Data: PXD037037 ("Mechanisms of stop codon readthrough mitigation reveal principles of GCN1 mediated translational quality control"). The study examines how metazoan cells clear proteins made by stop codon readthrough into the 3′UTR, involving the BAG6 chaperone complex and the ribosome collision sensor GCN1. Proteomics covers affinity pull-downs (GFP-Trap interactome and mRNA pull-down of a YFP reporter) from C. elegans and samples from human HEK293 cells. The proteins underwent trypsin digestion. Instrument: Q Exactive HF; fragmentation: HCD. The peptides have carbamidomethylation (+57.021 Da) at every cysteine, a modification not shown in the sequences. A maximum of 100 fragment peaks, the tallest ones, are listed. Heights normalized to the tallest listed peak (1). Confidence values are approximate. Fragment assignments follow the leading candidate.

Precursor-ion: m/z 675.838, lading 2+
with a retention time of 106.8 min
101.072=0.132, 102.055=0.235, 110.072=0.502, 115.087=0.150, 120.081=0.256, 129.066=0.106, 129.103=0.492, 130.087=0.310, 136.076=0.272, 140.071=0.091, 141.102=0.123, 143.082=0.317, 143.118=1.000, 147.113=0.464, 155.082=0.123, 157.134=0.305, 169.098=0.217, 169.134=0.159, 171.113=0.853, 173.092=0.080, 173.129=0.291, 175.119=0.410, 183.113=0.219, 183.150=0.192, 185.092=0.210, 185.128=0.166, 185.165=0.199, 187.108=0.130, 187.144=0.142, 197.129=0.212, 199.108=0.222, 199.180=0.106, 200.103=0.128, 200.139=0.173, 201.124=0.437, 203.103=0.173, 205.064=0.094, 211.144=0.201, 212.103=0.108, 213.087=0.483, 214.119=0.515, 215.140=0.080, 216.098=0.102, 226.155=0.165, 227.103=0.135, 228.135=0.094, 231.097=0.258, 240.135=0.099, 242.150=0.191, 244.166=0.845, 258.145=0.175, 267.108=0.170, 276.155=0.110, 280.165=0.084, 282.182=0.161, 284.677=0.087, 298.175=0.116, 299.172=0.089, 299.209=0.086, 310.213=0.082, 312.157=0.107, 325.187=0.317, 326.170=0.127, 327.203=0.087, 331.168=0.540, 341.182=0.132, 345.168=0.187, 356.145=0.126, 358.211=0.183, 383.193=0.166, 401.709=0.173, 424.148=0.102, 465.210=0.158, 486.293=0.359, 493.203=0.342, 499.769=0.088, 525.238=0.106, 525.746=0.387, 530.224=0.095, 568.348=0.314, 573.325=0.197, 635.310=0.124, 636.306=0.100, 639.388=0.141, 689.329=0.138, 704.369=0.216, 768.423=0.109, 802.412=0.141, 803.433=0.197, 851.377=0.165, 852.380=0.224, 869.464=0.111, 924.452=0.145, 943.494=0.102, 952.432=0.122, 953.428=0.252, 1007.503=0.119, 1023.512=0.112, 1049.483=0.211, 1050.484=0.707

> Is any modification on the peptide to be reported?
Yes. Reportable: oxidation on M5.

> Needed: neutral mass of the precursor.
Evaluating 2 × (m/z − 1.00728) gives 1349.661 Da.

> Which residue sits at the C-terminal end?
K, lysine.

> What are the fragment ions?
- y1, 147.113
- y2, 276.155
- y4, 486.293
- y5, 573.325
- y6, 704.369
- y7, 803.433
- y9, 1007.503
- b2, 231.097
- y1-H2O, 129.103
- y1-NH3, 130.087
- y2-H2O, 258.145
- y9-CH4SO, 943.494
- b2-H2O, 213.087
- b3-H2O, 326.170
- b4-H2O, 383.193
- b5-H2O, 530.224
- a1, 102.055
- a2, 203.103

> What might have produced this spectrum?
ETLGM(ox)VMSPLEK, 0.99

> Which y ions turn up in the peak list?
y1, y2, y4, y5, y6, y7 and y9.